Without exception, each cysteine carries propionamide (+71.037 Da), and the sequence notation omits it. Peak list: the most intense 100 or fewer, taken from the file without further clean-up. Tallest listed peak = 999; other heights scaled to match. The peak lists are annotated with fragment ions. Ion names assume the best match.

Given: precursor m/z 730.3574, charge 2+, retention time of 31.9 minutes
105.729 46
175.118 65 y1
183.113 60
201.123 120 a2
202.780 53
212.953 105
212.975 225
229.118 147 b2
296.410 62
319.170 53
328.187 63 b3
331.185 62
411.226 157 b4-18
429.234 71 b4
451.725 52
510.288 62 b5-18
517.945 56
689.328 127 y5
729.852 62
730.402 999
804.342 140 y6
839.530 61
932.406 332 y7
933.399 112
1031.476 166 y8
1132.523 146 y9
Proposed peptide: LDVTVQDQEEQR, near certain, 99%
Chemical formula: C59H98N18O25; Error: +3.6 ppm; Intensity explained: 44%; Cleavages seen: 7 of 11; Protein match: ethanolamine kinase (ETNK1, F1N378); Residues: 105-116; Taxon: Bos taurus; Precursor neutral mass: 1458.700 Da; Stretches of unproven order: L1-D2, Q8-Q11

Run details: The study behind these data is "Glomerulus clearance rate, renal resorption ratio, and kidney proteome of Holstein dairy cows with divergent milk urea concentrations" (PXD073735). Organism of origin: Bos taurus. Sample details: strain: German Holstein; material: kidney cortex and medulla; medium: total mixed ration, 15% crude protein. The digesting enzyme was trypsin. Instrument | Q Exactive HF.